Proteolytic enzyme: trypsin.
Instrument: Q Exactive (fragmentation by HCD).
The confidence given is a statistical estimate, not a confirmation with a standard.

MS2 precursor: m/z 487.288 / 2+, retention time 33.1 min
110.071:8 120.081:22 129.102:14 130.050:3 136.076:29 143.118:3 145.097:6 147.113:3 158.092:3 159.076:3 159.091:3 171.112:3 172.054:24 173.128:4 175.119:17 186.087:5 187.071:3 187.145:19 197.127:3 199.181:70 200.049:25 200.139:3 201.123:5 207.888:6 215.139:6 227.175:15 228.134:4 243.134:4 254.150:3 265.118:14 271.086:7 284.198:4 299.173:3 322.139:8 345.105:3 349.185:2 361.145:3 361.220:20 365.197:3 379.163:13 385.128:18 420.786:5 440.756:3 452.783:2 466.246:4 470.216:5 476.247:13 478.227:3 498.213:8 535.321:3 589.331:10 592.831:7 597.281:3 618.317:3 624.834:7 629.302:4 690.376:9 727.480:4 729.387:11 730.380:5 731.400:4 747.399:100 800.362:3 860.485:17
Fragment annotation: 143.118: int. LG-CO | 158.092: y1-NH3+ | 159.076: int. GT | 171.112: int. LG | 175.119: y1+ | 187.145: int. TL-CO | 197.127: int. TL-H2O | 199.181: a2+ | 215.139: int. TL | 227.175: b2+ | 284.198: b3+ | 361.220: y3+ | 365.197: y7-H2O++ | 476.247: y4+ | 589.331: y5+ | 690.376: y6+ | 729.387: y7-H2O+ | 730.380: y7-NH3+ | 747.399: y7+ | 860.485: y8+
Potential peptides:
#1 LLGTLDSVR | confident
Elemental formula: C42H76N12O14; Calculated monoisotopic mass: 972.5604 Da; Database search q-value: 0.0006; Measured neutral mass: 972.561 Da; Residues the ladder does not order: S7-V8